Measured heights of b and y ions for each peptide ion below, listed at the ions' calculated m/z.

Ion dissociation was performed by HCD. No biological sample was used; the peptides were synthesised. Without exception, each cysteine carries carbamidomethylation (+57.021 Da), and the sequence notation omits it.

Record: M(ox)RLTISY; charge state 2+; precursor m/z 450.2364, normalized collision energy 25
	182.081 (820) "y1"
	259.641 (20) "b4^2"
	269.113 (830) "y2"
	304.144 (20) "b2"
	359.699 (130) "b6^2"
	382.197 (10) "y3"
	417.228 (30) "b3"
	518.276 (240) "b4"
	631.360 (1000) "b5"
	718.392 (730) "b6"

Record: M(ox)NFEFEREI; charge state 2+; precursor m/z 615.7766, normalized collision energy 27
	132.102 (40) "y1"
	262.086 (590) "b2"
	409.154 (400) "b3"
	417.246 (250) "y3"
	538.197 (110) "b4"
	546.288 (280) "y4"
	550.229 (90) "b8^2"
	693.357 (870) "y5"
	822.399 (1000) "y6"
	969.468 (850) "y7"
	1083.510 (220) "y8"

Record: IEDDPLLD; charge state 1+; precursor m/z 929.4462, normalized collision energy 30
	243.134 (350) "b2"
	247.129 (210) "y2"
	358.161 (140) "b3"
	457.266 (1000) "y4"
	473.188 (560) "b4"
	570.241 (730) "b5"
	572.293 (60) "y5"
	683.325 (880) "b6"
	796.409 (350) "b7"

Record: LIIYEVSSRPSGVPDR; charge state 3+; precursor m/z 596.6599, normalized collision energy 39
	175.119 (750) "y1"
	227.175 (570) "b2"
	290.146 (10) "y2"
	340.259 (40) "b3"
	364.190 (20) "y7^2"
	387.199 (140) "y3"
	442.241 (30) "y8^2"
	485.757 (50) "y9^2"
	486.267 (40) "y4"
	529.273 (190) "y10^2"
	543.289 (40) "y5"
	578.807 (510) "y11^2"
	630.321 (50) "y6"
	643.328 (520) "y12^2"
	724.860 (1000) "y13^2"
	727.373 (440) "y7"
	781.402 (970) "y14^2"
	807.430 (10) "b15^2"
	837.944 (100) "y15^2"

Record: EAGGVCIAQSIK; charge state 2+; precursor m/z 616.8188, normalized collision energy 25
	147.113 (160) "y1"
	201.087 (130) "b2"
	258.108 (30) "b3"
	260.197 (60) "y2"
	315.130 (90) "b4"
	347.229 (230) "y3"
	410.223 (190) "y7^2"
	414.198 (120) "b5"
	459.758 (100) "y8^2"
	475.287 (170) "y4"
	488.268 (30) "y9^2"
	516.779 (150) "y10^2"
	546.325 (530) "y5"
	552.298 (60) "y11^2"
	574.229 (20) "b6"
	659.409 (300) "y6"
	687.313 (20) "b7"
	758.350 (20) "b8"
	819.439 (1000) "y7"
	886.409 (10) "b9"
	918.508 (90) "y8"
	975.529 (70) "y9"
	1032.551 (230) "y10"

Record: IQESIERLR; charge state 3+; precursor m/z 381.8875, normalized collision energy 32
	175.119 (271) "y1"
	222.656 (146) "y3^2"
	242.150 (52) "b2"
	287.177 (42) "y4^2"
	288.203 (94) "y2"
	343.719 (52) "y5^2"
	387.235 (479) "y6^2"
	444.304 (52) "y3"
	451.756 (750) "y7^2"
	515.786 (1000) "y8^2"
	573.347 (42) "y4"
	686.431 (21) "y5"
	773.463 (62) "y6"
	856.452 (31) "b7"
	902.505 (21) "y7"

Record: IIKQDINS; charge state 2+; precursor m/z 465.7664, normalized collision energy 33
	106.050 (280) "y1"
	220.093 (390) "y2"
	227.175 (320) "b2"
	299.682 (110) "b5^2"
	333.177 (20) "y3"
	355.270 (30) "b3"
	413.245 (10) "b7^2"
	483.329 (100) "b4"
	576.262 (60) "y5"
	598.356 (690) "b5"
	704.357 (1000) "y6"
	711.440 (160) "b6"
	817.441 (270) "y7"

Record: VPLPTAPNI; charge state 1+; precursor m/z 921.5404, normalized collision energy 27
	197.128 (60) "b2"
	246.145 (20) "y2"
	310.213 (80) "b3"
	343.198 (480) "y3"
	407.265 (50) "b4"
	414.235 (140) "y4"
	508.313 (80) "b5"
	579.350 (800) "b6"
	612.335 (1000) "y6"
	676.403 (20) "b7"
	725.419 (120) "y7"
	790.446 (70) "b8"
	822.472 (110) "y8"

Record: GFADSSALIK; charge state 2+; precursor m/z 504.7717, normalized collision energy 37
	147.113 (240) "y1"
	205.097 (1000) "b2"
	260.197 (370) "y2"
	276.134 (70) "b3"
	373.281 (210) "y3"
	391.161 (20) "b4"
	444.318 (100) "y4"
	531.350 (120) "y5"
	618.382 (420) "y6"
	733.409 (500) "y7"
	804.446 (760) "y8"

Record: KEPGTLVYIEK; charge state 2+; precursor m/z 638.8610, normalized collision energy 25
	147.113 (30) "y1"
	258.145 (120) "b2"
	276.155 (40) "y2"
	501.287 (30) "b9^2"
	510.292 (300) "y9^2"
	552.303 (50) "y4"
	565.808 (20) "b10^2"
	574.814 (40) "y10^2"
	651.371 (40) "y5"
	764.455 (30) "y6"
	888.483 (20) "b8"
	922.524 (40) "y8"
	1001.567 (50) "b9"
	1019.577 (1000) "y9"
	1130.609 (70) "b10"
	1148.620 (130) "y10"

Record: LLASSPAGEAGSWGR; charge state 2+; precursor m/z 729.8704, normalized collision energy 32
	175.119 (30) "y1"
	227.175 (390) "b2"
	232.140 (30) "y2"
	298.213 (120) "b3"
	385.245 (30) "b4"
	418.220 (20) "y3"
	494.236 (250) "y10^2"
	505.252 (20) "y4"
	537.752 (60) "y11^2"
	562.273 (90) "y5"
	633.310 (160) "y6"
	762.353 (40) "y7"
	819.374 (200) "y8"
	890.411 (130) "y9"
	987.464 (1000) "y10"
	1074.496 (230) "y11"
	1161.528 (290) "y12"
	1232.565 (360) "y13"
	1345.650 (20) "y14"